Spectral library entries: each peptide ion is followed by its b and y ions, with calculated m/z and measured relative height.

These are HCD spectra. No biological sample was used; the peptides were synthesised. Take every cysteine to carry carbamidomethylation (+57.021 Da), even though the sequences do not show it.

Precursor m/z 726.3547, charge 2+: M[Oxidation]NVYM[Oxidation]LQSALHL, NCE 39
{269.161, 100.00} [y2] {262.086, 79.98} [b2] {361.154, 56.98} [b3] {540.314, 16.00} [y5] {382.245, 15.00} [y3]
{453.282, 9.00} [y4] {781.457, 7.00} [y7] {668.373, 6.00} [y6] {524.217, 4.00} [b4] {1091.555, 4.00} [y9]
{928.492, 3.00} [y8] {132.102, 2.00} [y1] {671.253, 2.00} [b5]

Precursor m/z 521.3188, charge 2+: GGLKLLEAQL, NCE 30
{711.440, 100.00} [b7] {782.477, 58.01} [b8] {582.397, 38.99} [b6] {132.102, 33.01} [y1] {356.229, 27.00} [b4]
{910.536, 22.00} [b9] {391.742, 20.00} [b8++] {469.313, 20.00} [b5] {260.160, 15.00} [y2] {331.198, 5.00} [y3]
{228.134, 4.00} [b3] {814.503, 3.00} [y7] {115.050, 2.00} [b2] {291.702, 2.00} [b6++] {460.240, 2.00} [y4]

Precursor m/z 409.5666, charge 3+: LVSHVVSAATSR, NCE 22
{507.770, 100.00} [y10++] {592.305, 52.00} [y6] {557.304, 48.00} [y11++] {434.236, 47.00} [y4] {363.199, 41.99} [y3]
{536.319, 23.00} [b5] {505.273, 22.00} [y5] {213.160, 17.00} [b2] {691.373, 17.00} [y7] {437.251, 11.00} [b4]
{790.442, 11.00} [y8] {262.151, 10.00} [y2] {464.254, 10.00} [y9++] {268.663, 9.00} [b5++] {635.388, 9.00} [b6]
{217.622, 7.00} [y4++] {318.197, 7.00} [b6++] {722.420, 7.00} [b7] {793.457, 6.00} [b8] {296.656, 5.00} [y6++]
{361.713, 5.00} [b7++] {175.119, 3.00} [y1] {182.103, 3.00} [y3++] {253.140, 3.00} [y5++] {397.232, 3.00} [b8++]
{346.190, 1.00} [y7++] {864.494, 1.00} [b9]

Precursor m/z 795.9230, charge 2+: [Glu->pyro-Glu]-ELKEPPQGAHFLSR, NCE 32
{555.296, 100.00} [y10++] {1109.585, 64.99} [y10] {482.261, 37.99} [b4] {506.770, 25.00} [y9++] {1012.532, 22.00} [y9]
{787.421, 20.00} [y7] {175.119, 11.00} [y1] {375.235, 6.00} [y3] {522.303, 6.00} [y4] {659.362, 6.00} [y5]
{1238.628, 6.00} [y11] {262.151, 5.00} [y2] {353.218, 5.00} [b3] {915.480, 5.00} [y8] {579.314, 4.00} [b5]
{619.817, 2.00} [y11++] {730.399, 2.00} [y6] {225.123, 1.00} [b2] {458.243, 1.00} [y8++] {683.865, 1.00} [y12++]
{804.425, 1.00} [b7]

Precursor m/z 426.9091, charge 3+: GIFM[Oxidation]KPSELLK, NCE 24
{554.807, 100.00} [y9++] {686.408, 11.00} [y6] {481.273, 10.00} [y8++] {171.113, 9.00} [b2] {814.503, 7.00} [y7]
{147.113, 3.00} [y1] {407.755, 2.00} [y7++] {260.197, 1.00} [y2] {373.281, 1.00} [y3]

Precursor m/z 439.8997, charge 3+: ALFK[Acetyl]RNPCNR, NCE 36
{567.285, 100.00} [y8++] {546.245, 34.01} [y4] {493.751, 29.00} [y7++] {175.119, 20.00} [y1] {449.193, 16.00} [y3]
{660.288, 15.00} [y5] {623.827, 13.00} [y9++] {273.626, 11.00} [y4++] {185.128, 9.00} [b2] {408.698, 9.00} [y6++]
{289.162, 6.00} [y2] {772.446, 4.00} [b6]

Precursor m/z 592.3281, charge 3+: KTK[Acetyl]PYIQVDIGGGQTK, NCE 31
{660.372, 100.00} [b5] {547.283, 95.02} [y6] {775.394, 77.98} [y8] {773.456, 50.00} [b6] {901.514, 39.99} [b7]
{874.463, 37.01} [y9] {1115.605, 27.00} [y11] {490.262, 24.00} [y5] {400.255, 18.01} [b3] {387.231, 15.00} [b6++]
{147.113, 7.00} [y1] {330.687, 7.00} [y7++] {451.261, 7.00} [b7++] {1002.521, 7.00} [y10] {249.158, 6.00} [b4++]
{248.160, 5.00} [y2] {1000.583, 5.00} [b8]

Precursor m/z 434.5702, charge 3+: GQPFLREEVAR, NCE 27
{558.812, 100.00} [y9++] {510.285, 10.00} [y8++] {186.087, 9.00} [b2] {436.751, 5.00} [y7++] {175.119, 2.00} [y1]
{345.224, 1.00} [y3] {380.209, 1.00} [y6++]

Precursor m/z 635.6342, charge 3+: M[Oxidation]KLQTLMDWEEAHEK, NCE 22
{742.337, 100.00} [y6] {464.712, 75.00} [y7++] {613.294, 75.00} [y5] {815.383, 75.00} [y13++] {1043.443, 75.00} [y8]
{522.225, 50.00} [y8++] {587.745, 50.00} [y9++] {618.328, 50.00} [b5] {731.412, 50.00} [b6] {928.416, 50.00} [y7]
{977.479, 50.00} [b8] {484.251, 25.00} [y4] {489.243, 25.00} [b8++] {1174.483, 25.00} [y9]

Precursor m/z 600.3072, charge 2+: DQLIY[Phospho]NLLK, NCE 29
{244.093, 100.00} [b2] {956.522, 89.01} [y7] {843.438, 85.99} [y6] {730.354, 66.99} [y5] {357.177, 27.00} [b3]
{478.764, 11.00} [y7++] {147.113, 8.00} [y1] {487.324, 6.00} [y4] {260.197, 5.00} [y2] {422.222, 4.00} [y6++]
{373.281, 3.00} [y3] {470.261, 2.00} [b4] {940.418, 2.00} [b7]

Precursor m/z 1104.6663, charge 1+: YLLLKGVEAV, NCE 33
{277.155, 100.00} [b2] {390.239, 81.01} [b3] {688.439, 30.00} [b6] {602.351, 29.00} [y6] {787.508, 17.00} [b7]
{503.323, 10.00} [b4] {715.435, 10.00} [y7] {916.550, 10.00} [b8] {987.587, 6.00} [b9] {631.418, 5.00} [b5]
{828.519, 3.00} [y8]

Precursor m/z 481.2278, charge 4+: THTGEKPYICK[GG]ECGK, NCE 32
{239.114, 100.00} [b2] {364.165, 50.00} [y3] {493.208, 39.99} [y4] {204.134, 24.00} [y2] {526.226, 22.00} [b5]
{340.162, 16.00} [b3] {634.792, 16.00} [y9++] {735.345, 15.00} [y5] {457.722, 13.00} [b8++] {594.279, 11.00} [b10++]
{895.376, 11.00} [y6] {654.321, 10.00} [b6] {514.264, 9.00} [b9++] {147.113, 8.00} [y1] {763.361, 7.00} [y11++]
{397.183, 6.00} [b4] {376.190, 5.00} [b7++] {1008.460, 5.00} [y7] {509.243, 4.00} [y11+++] {586.265, 4.00} [y8++]
{423.530, 3.00} [y9+++] {607.619, 3.00} [y14+++] {698.839, 3.00} [y10++] {1027.521, 3.00} [b9] {466.229, 2.00} [y10+++]
{504.734, 2.00} [y7++] {561.932, 2.00} [y13+++] {573.592, 2.00} [b13+++] {791.871, 2.00} [y12++] {914.437, 2.00} [b8]
{1268.576, 2.00} [y9] {368.176, 1.00} [y5++] {520.249, 1.00} [b12+++] {1171.523, 1.00} [y8]

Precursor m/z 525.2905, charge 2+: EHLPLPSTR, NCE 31
{670.388, 100.00} [y6] {267.109, 47.00} [b2] {380.193, 41.99} [b3] {783.472, 24.00} [y7] {460.251, 9.00} [y4]
{175.119, 2.00} [y1] {460.769, 2.00} [y8++] {573.336, 2.00} [y5] {392.240, 1.00} [y7++]